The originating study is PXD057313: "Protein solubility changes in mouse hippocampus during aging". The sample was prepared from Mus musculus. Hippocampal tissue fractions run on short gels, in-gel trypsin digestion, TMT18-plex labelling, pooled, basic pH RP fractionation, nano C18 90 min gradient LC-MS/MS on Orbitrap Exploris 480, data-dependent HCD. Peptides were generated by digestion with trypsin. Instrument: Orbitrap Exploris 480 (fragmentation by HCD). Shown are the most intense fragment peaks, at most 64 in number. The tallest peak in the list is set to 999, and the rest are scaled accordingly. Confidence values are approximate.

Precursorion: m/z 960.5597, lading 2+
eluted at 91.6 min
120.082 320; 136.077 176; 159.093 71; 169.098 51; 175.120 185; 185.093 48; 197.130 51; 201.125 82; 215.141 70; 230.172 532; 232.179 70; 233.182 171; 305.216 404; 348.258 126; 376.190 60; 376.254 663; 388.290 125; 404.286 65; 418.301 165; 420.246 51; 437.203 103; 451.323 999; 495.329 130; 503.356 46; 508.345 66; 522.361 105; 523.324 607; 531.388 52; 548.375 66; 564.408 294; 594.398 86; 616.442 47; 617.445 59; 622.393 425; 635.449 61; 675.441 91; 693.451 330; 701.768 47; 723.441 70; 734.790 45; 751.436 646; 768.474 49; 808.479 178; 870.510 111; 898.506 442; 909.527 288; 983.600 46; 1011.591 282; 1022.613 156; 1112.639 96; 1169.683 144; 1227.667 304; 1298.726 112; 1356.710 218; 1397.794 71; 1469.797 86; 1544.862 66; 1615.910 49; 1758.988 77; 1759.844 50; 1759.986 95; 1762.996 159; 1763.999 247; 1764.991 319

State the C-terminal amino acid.
K (lysine).

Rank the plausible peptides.
#1 (+304.21)-AFVEFLTDEIK(+304.21) (confident)

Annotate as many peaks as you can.
y1 = 451.323; b1 = 376.254; b4 = 751.436; b2 = 523.324; b5 = 898.506; b3 = 622.393; tag ion = 305.216; y3 = 693.451; imm F = 120.082; b8 = 1227.667; y2 = 564.408; y5 = 909.527; b6 = 1011.591; b9 = 1356.710; y4 = 808.479; y6 = 1022.613; y7 = 1169.683; a2 = 495.329; a1 = 348.258; y8 = 1298.726; a5 = 870.510; b7 = 1112.639; y3-H2O = 675.441; a3 = 594.398; b10 = 1469.797; y9 = 1397.794; int(LT) = 215.141; a4 = 723.441; y10 = 1544.862; int(FVE) = 376.190; int(LT-H2O) = 197.130; a6 = 983.600

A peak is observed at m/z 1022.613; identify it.
Peak m/z 1022.613 -> y6: the last 6 residues (LTDEIK), charge 1+.

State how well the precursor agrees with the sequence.
Calculated m/z: 960.5523; error: +7.7 ppm.